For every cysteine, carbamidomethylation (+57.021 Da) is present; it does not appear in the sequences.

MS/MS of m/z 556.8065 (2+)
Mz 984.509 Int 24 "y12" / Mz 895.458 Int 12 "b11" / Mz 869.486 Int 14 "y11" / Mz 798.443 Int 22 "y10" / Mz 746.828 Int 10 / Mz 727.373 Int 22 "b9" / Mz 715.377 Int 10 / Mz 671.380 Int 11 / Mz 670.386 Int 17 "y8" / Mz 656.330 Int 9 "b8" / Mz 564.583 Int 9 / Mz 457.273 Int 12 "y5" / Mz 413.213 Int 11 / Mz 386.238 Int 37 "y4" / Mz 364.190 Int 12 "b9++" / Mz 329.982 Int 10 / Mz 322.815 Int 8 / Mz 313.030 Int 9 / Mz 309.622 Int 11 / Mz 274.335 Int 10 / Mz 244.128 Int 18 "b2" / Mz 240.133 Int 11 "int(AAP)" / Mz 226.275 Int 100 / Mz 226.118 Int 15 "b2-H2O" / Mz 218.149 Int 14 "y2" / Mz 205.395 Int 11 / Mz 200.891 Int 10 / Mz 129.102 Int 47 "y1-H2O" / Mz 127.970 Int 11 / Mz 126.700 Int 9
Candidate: KDAGAAAAAPAAK (99%)
PTMs: none; Calculated monoisotopic mass: 1111.5986 Da; Intensity explained: 54%; Bonds covered: 7 of 12; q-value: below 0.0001; Protein: tRNA-binding domain-containing protein (CHLRE_03g145967v5, A0A2K3DVD7); Species: Chlamydomonas reinhardtii; Measured neutral mass: 1111.598 Da

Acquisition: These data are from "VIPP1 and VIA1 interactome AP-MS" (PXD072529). Species listed for the study: Synechocystis sp. PCC 6803 and Chlamydomonas reinhardtii. Sample conditions: extract: co-immunoprecipitation eluate, in-gel trypsin digest. Enzyme: trypsin. Precursor fragmentation: HCD.